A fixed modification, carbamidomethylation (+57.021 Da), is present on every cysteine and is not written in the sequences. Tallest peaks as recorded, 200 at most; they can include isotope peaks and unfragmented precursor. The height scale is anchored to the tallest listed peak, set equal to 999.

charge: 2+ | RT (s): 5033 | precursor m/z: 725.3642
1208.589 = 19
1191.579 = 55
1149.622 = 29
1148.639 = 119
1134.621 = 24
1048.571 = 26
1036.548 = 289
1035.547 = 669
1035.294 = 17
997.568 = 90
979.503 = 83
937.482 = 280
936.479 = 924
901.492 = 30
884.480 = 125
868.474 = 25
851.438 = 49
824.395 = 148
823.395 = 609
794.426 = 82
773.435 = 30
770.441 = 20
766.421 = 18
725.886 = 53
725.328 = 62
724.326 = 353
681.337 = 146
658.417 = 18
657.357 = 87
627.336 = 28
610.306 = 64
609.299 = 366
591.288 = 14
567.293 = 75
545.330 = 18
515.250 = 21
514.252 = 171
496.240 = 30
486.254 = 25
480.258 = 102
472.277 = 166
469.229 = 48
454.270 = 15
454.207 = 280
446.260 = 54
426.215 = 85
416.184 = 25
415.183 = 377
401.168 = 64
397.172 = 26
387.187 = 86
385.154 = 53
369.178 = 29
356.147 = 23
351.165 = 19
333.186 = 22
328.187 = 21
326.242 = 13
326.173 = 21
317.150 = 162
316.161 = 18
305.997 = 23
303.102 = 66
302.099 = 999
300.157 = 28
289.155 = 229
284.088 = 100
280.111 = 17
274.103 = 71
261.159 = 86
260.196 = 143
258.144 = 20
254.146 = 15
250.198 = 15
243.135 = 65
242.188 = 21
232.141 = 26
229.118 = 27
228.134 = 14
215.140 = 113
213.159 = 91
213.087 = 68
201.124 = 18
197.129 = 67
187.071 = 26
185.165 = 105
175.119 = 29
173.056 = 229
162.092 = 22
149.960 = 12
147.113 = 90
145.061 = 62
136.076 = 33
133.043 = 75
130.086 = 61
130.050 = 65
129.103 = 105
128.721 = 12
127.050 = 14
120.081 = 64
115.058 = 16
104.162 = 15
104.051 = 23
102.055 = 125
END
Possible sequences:
1. DGEIVIVDEFTGR - 99%
PTMs: none; Formula: C63H100N16O23; Calculated mass: 1448.7147 Da; Precursor mass error: -0.6 ppm; Cleavages seen: 10 of 12; Protein: Protein translocase subunit SecA 1 (secA1, Q18CN0); Residues: 309-321; Protein's organism: Clostridioides difficile; Measured neutral mass: 1448.714 Da
Peak labels: 302.10 is b_3, 936.48 is y_8, 1035.55 is y_9, 823.40 is y_7, 415.18 is b_4, 609.30 is y_5, 1036.55 is y_9 isotope, 937.48 is y_8 isotope, 173.06 is b_2, 514.25 is b_5, 824.40 is y_7 isotope, 102.06 is E immonium, 1148.64 is y_10, 185.17 is IV-CO internal, 480.26 is y_4, 284.09 is b_3-H2O, 213.16 is IV internal, 387.19 is a_4, 274.10 is a_3, 303.10 is b_3 isotope, 120.08 is F immonium, 610.31 is y_5 isotope, 145.06 is a_2, 496.24 is b_5-H2O, 175.12 is y_1, 300.16 is GEI internal, 627.34 is b_6, 187.07 is GE internal, 397.17 is b_4-H2O, 232.14 is y_2, 416.18 is b_4 isotope, 486.25 is a_5, 333.19 is y_3, 328.19 is IVD internal, 316.16 is y_3-NH3, 591.29 is y_5-H2O, 326.24 is IVI internal
Further peaks fit a co-eluting peptide: EICFQDIVGIEK (2+), giving 147.11 is y_1, 243.14 is b_2, 446.26 is y_4, 545.33 is y_5, 658.42 is y_6, 1048.57 is y_9

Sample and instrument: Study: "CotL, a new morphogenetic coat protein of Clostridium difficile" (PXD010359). Species sampled: Clostridioides difficile 630. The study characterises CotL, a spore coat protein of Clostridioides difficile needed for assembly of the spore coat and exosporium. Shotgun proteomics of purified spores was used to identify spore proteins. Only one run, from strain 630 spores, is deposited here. Sample conditions: strain: 630; material: spores; extract: total spore proteins, urea 8 M. The digestion used trypsin. The measurements used Q Exactive HF as the mass spectrometer and HCD for fragmentation.